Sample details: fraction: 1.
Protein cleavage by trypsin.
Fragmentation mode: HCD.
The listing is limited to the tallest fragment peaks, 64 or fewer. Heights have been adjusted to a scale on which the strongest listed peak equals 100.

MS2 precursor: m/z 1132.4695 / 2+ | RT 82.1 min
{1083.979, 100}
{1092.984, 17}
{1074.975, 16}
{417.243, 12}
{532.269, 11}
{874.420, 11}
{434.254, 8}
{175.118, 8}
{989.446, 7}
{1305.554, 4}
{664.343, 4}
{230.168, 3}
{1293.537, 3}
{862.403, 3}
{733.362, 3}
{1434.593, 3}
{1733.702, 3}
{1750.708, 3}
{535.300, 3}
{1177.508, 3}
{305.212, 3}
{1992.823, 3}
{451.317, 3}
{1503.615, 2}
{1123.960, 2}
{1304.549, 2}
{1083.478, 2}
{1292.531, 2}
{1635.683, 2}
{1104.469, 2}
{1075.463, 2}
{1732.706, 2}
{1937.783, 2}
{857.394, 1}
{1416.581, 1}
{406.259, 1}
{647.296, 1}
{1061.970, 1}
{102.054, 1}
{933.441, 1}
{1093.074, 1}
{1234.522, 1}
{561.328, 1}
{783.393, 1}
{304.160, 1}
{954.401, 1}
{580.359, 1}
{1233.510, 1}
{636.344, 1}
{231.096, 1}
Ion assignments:
m/z 102.054: imm. E
m/z 175.118: y1
m/z 304.160: y2
m/z 305.212: cleaved tag
m/z 406.259: a1
m/z 417.243: y3
m/z 434.254: b1
m/z 532.269: y4
m/z 535.300: b2
m/z 636.344: a3
m/z 647.296: y5
m/z 664.343: b3
m/z 733.362: b4-H3PO4
m/z 857.394: y7-NH3
m/z 862.403: b5-H3PO4
m/z 874.420: y7
m/z 933.441: b6-H3PO4
m/z 989.446: y8
m/z 1083.478: precursor-H3PO4++
m/z 1104.469: y9
m/z 1123.960: precursor-NH3++
m/z 1177.508: b8-H3PO4
m/z 1233.510: y10
m/z 1234.522: y10 isotope
m/z 1292.531: b9-H3PO4
m/z 1293.537: b9-H3PO4 isotope
m/z 1304.549: y11
m/z 1732.706: y15-H3PO4
m/z 1733.702: y15-H3PO4 isotope
Suggested sequence: [TMTpro]-ETES[Phospho]EAEDDNLDDLER
ID confidence: high
Modifications: a TMTpro tag on the N-terminus and phosphorylation on S4
Monoisotopic mass: 2262.9338 Da
Explained intensity: 38%
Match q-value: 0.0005
Measured neutral mass: 2262.924 Da
Residues whose order the peaks leave open: S4-E5, N10-L11